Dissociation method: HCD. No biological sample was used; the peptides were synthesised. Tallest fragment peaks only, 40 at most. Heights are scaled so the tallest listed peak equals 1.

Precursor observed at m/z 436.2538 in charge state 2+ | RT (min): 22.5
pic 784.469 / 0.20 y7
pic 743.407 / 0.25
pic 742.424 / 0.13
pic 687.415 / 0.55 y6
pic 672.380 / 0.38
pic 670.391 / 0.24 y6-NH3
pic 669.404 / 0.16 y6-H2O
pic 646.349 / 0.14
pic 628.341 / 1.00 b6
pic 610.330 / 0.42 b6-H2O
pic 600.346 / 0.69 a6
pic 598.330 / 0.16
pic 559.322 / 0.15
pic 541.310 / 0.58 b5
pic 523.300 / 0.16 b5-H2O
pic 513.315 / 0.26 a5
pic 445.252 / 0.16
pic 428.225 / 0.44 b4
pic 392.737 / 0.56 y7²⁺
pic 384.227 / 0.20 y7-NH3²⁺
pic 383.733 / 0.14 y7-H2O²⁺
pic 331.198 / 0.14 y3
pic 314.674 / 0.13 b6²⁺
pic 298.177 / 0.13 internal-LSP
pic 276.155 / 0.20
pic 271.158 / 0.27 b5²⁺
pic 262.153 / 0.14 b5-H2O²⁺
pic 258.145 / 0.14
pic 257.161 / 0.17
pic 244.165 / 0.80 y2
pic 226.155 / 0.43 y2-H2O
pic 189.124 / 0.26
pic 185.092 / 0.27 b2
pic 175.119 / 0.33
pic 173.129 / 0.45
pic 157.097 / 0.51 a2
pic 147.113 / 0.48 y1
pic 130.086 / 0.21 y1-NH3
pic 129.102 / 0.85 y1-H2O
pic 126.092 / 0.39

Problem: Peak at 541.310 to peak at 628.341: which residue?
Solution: The gap comes to 87.031. The residue that fits is serine (S), residue mass 87.032.

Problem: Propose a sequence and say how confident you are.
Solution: SPSRLSPK [confident]

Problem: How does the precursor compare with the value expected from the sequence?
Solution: Taking 436.2534 as the calculated m/z, the error equals +0.8 ppm.

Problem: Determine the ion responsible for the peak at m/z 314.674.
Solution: Ion: b6²⁺. m/z: 314.674. Corresponds to the first 6 residues (SPSRLS), charge 2+.

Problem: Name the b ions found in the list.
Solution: b2, b4, b5 and b6.

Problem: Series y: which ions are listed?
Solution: y1, y2, y3, y6 and y7.